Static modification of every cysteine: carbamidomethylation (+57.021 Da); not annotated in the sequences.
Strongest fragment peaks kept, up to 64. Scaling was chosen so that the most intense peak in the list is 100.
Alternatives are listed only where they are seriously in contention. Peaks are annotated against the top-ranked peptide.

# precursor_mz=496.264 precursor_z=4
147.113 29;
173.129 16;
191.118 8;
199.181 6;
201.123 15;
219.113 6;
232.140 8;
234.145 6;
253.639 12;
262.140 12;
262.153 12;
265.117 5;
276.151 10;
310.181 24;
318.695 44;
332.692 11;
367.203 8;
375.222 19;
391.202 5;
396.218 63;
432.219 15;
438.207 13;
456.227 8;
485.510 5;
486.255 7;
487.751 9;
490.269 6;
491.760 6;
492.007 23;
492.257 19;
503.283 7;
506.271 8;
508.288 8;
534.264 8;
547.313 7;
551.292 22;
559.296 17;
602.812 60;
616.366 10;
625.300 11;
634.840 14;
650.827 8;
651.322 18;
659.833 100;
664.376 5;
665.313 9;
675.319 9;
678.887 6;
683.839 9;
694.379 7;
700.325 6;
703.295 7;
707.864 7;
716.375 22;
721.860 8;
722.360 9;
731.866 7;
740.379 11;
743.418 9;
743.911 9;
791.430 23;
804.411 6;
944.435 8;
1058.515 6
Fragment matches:
659.833  y11(2+)
602.812  y10(2+)
147.113  y1
492.007  parent-NH3(4+)
716.375  y12(2+)
551.292  b4
492.257  parent-NH3(4+)+i
375.222  y3
651.322  y11-NH3(2+)
559.296  y9(2+)
438.207  b3
262.140  y2
332.692  b5(2+)
740.379  b12(2+)
616.366  y5
276.151  b4(2+)
683.839  b11(2+)
675.319  b11-NH3(2+)
456.227  b11(3+)
534.264  b4-NH3
650.827  y11-H2O(2+)
486.255  y4-NH3
503.283  y4
731.866  b12-NH3(2+)
707.864  y12-NH3(2+)
804.411  b13(2+)
491.760  parent-H2O(4+)
664.376  b5
Sequence: [+43.0058]-KHELLNSTREDLQLDK
Probability correct: 0.99
PTMs: carbamylation on the N-terminus
Calculated mass: 1981.0229 Da
Species: Homo sapiens
Measured neutral mass: 1981.027 Da
Residues the ladder does not order: K1-E3, T8-D11

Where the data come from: The sample derives from Homo sapiens. Sample conditions: strain: U2OS; treatment: hydroxyurea; time: 2 h; extract: His10-SUMO-2 conjugate purification (denaturing). Enzyme: trypsin. Peptides were fragmented with HCD.